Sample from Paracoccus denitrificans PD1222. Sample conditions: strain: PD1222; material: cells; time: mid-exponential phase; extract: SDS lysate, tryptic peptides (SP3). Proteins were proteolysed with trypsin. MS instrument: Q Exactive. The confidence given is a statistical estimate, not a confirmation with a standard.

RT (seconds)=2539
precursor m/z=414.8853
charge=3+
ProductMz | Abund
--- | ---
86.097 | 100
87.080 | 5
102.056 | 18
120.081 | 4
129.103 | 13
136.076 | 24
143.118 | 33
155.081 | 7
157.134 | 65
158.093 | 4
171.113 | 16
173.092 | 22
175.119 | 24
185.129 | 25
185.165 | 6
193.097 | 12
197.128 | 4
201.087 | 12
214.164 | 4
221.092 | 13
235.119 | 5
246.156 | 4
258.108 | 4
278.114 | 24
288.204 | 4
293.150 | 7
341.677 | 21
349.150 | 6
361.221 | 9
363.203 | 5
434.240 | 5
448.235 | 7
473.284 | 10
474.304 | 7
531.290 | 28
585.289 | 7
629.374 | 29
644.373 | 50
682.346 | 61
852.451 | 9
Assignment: VAGYGLPHC[Carbamidomethyl]LR
Confidence: 99%
Mods: carbamidomethylation on C9; Theoretical neutral mass: 1241.6339 Da; Explained intensity: 53%; Cleavages seen: 7 of 10; Order taken from the database: V1-A2, G3-Y4, G5-L6
Peak annotations: imm L/I at 86.097 | imm Y at 136.076 | a2 at 143.118 | y1-NH3 at 158.093 | b2 at 171.113 | y1 at 175.119 | internal GY-CO at 193.097 | internal GY at 221.092 | internal PH at 235.119 | internal GYG at 278.114 | y2 at 288.204 | y4 2+ at 293.150 | y5 2+ at 341.677 | internal AGYG at 349.150 | y3 at 448.235 | y4 at 585.289 | y5 at 682.346 | y7 at 852.451